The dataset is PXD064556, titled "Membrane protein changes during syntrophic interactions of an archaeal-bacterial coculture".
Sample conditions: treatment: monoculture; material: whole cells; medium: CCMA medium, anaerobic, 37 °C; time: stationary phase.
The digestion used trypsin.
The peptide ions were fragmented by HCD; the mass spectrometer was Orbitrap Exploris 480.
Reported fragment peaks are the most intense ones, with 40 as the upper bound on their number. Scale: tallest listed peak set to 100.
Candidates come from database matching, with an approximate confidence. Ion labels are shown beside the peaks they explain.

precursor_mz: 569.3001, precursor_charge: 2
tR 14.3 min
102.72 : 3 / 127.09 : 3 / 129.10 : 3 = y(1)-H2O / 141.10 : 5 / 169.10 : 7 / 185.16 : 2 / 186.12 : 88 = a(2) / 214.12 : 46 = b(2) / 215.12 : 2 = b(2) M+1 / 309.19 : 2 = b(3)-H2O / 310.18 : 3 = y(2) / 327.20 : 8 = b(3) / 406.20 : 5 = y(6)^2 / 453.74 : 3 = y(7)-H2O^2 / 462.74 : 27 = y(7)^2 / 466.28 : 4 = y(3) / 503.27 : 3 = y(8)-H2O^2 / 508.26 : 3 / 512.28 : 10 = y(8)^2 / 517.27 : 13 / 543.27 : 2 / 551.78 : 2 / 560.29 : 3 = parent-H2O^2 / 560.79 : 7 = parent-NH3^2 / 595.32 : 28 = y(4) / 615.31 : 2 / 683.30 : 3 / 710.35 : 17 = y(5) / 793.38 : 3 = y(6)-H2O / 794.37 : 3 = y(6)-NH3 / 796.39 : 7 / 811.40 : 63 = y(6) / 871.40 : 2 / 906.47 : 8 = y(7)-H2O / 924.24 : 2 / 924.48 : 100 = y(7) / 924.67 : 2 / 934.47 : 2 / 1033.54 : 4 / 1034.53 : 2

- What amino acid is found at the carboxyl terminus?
  K, lysine.

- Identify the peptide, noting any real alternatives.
  NVLTDERYK
Estimated confidence: 99%

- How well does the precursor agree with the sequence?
  The deviation from the calculated m/z of 569.2986 is +2.7 ppm.